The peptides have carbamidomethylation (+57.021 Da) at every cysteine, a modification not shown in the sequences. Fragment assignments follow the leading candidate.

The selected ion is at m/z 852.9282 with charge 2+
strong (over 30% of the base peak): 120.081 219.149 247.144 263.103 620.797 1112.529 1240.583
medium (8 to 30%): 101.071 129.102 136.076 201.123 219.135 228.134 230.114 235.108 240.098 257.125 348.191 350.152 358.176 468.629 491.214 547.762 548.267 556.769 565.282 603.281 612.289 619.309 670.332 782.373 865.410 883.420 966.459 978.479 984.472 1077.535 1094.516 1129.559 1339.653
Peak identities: [(219.135, "y2+"), (263.103, "b2+"), (491.214, "b4+"), (619.309, "b5+"), (782.373, "b6+"), (883.420, "b7+"), (984.472, "b8+"), (1112.529, "b9+"), (556.769, "b9++"), (1240.583, "b10+"), (620.797, "b10++"), (1339.653, "b11+"), (670.332, "b11++"), (201.123, "y2-H2O+"), (358.176, "b3-H2O+"), (865.410, "b7-H2O+"), (966.459, "b8-H2O+"), (1094.516, "b9-H2O+"), (547.762, "b9-H2O++"), (612.289, "b10-NH3++"), (235.108, "a2+"), (348.191, "a3+"), (219.149, "int. VF-CO"), (228.134, "int. QV"), (230.114, "int. TQ"), (247.144, "int. VF"), (257.125, "int. QQ"), (101.071, "Q immonium"), (120.081, "F immonium"), (136.076, "Y immonium"), (548.267, "b9-H2O++ M+1")]
Top hit: FDLDKYTTQQVFVT 0.99
Mods: none | Elemental formula: C79H117N17O25 | Calculated monoisotopic mass: 1703.8407 Da | Precursor mass error: +0.7 ppm | Share of listed intensity explained: 88% | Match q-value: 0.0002 | Observed mass: 1703.842 Da | Residues the ladder does not order: F1-D2, L3-D4, V13-T14

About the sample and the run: The sample analysed here came from Prevotella intermedia ATCC 25611 = DSM 20706. Experimental condition: strain: ATCC 25611. Proteins were cut into peptides with trypsin. The spectra were recorded on Orbitrap Fusion Lumos.